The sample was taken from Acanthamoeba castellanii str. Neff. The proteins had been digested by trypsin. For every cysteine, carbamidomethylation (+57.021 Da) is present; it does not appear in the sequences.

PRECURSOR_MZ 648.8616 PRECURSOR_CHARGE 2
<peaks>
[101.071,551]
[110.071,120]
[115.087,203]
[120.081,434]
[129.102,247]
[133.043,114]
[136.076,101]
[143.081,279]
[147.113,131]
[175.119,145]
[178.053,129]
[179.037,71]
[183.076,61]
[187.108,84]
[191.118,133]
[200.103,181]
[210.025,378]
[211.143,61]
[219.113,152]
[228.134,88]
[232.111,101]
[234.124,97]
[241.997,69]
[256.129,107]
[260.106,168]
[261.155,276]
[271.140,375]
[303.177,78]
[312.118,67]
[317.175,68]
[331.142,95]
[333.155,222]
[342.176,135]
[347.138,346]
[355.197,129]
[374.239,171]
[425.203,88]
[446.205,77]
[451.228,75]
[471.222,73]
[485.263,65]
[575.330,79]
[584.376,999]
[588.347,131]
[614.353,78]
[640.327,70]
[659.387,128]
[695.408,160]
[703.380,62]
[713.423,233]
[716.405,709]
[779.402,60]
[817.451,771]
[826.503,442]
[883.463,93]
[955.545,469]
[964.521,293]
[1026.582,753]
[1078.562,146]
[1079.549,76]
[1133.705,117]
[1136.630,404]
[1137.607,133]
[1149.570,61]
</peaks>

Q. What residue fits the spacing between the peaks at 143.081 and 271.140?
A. The two peaks differ by 128.059; this matches glutamine (Q), residue mass 128.059.

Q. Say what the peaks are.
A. {"y1": 147.113, "y2": 261.155, "y3": 374.239, "y5": 584.376, "y6": 713.423, "y7": 826.503, "y8": 955.545, "y9": 1026.582, "b2": 143.081, "b3": 271.140, "b4": 342.176, "b5": 471.222, "y1-H2O": 129.102, "y6-H2O": 695.408, "y10-H2O": 1136.630, "y10-NH3": 1137.607, "a2": 115.087, "int(AQ)": 200.103, "int(PL)": 211.143, "int(LN)": 228.134, "Imm-Q": 101.071}

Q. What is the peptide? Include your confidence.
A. AAQAELEPLLNK, very high

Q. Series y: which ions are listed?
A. y1, y2, y3, y5, y6, y7, y8 and y9.

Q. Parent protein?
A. aspartate--tRNA ligase (ACA1_062480, L8GWY1), residues 35 to 46.